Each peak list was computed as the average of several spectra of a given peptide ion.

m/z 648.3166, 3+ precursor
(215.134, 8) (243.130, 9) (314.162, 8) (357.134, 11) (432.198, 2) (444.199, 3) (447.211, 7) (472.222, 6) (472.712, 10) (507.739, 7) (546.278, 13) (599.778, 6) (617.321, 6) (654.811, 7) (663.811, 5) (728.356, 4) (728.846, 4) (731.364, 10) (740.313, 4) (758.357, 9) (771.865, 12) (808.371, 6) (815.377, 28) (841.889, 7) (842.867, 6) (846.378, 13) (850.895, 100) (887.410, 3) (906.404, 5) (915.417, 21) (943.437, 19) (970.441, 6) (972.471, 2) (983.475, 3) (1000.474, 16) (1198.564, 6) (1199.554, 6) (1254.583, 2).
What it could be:
  LEASSEKPSAPDNAVQDGK	99%
Modifications: none | Cleavages seen: 13 of 18 | Order not shown by the fragments: E6-K7, P8-S9, Q16-K19
What each peak is:
(215.134, 8)(a2) (243.130, 9)(b2) (314.162, 8)(b3) (357.134, 11)(?) (432.198, 2)(internal SSEK) (444.199, 3)(?) (447.211, 7)(y4) (472.222, 6)(y9^2) (472.712, 10)(?) (507.739, 7)(y10^2) (546.278, 13)(y5) (599.778, 6)(y12^2) (617.321, 6)(y6) (654.811, 7)(b13-H2O^2) (663.811, 5)(b13^2) (728.356, 4)(y14^2) (728.846, 4)(y14^2+i) (731.364, 10)(y7) (740.313, 4)(?) (758.357, 9)(?) (771.865, 12)(y15^2) (808.371, 6)(?) (815.377, 28)(y16^2) (841.889, 7)(y17-H2O^2) (842.867, 6)(?) (846.378, 13)(y8) (850.895, 100)(y17^2) (887.410, 3)(?) (906.404, 5)(y18-H2O^2) (915.417, 21)(y18^2) (943.437, 19)(y9) (970.441, 6)(?) (972.471, 2)(?) (983.475, 3)(b10-NH3) (1000.474, 16)(b10) (1198.564, 6)(y12) (1199.554, 6)(y12+i) (1254.583, 2)(?).

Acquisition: Organism(s): Zea mays. Fragmentation | CID.